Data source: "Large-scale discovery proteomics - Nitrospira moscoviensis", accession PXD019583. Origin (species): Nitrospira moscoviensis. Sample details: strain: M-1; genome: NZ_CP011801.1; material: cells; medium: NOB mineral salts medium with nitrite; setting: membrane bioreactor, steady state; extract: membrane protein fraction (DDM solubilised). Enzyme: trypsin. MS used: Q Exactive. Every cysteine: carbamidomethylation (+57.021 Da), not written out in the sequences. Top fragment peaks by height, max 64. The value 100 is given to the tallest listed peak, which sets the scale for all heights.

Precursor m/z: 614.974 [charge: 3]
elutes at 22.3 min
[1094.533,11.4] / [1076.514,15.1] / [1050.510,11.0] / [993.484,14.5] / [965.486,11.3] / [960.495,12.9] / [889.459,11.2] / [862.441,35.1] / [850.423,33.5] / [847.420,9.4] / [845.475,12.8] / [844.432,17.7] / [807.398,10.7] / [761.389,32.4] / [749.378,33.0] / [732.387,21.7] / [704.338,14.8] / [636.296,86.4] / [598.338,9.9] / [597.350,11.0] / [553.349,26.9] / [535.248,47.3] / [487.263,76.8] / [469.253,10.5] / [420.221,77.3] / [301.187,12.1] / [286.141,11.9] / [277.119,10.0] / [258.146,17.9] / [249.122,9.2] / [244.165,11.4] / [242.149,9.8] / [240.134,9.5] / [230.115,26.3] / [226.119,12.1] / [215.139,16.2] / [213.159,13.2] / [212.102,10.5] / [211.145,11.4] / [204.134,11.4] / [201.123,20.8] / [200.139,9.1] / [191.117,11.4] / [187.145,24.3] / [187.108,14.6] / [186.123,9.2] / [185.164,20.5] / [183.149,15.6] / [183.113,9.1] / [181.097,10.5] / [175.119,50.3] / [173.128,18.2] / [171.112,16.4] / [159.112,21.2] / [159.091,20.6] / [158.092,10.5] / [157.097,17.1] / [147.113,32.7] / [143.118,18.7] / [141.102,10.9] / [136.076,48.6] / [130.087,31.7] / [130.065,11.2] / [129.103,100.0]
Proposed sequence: TQVRFETMTLTDSTGR
P(correct): 99%
Other possibilities: n/a
Modifications: none
Elemental formula: C76H127N23O28S
Calculated mass: 1841.8942 Da
Explained intensity: 38%
Protein match: Uncharacterized protein (NITMOv2_3176, A0A0K2GF38)
Organism: Nitrospira moscoviensis
Residues whose order the peaks leave open: T1-Q2, V3-E6, S13-G15
Peaks accounted for: y1-NH3 = 158.092; y1 = 175.119; b2-H2O = 212.102; b2 = 230.115; a3 = 301.187; y4 = 420.221; y5 = 535.248; y6 = 636.296; y7 = 749.378; b6 = 761.389; y14^2 = 807.398; b7-H2O = 844.432; y8 = 850.423; b7 = 862.441; a8 = 965.486; b8 = 993.484; b9-H2O = 1076.514; b9 = 1094.533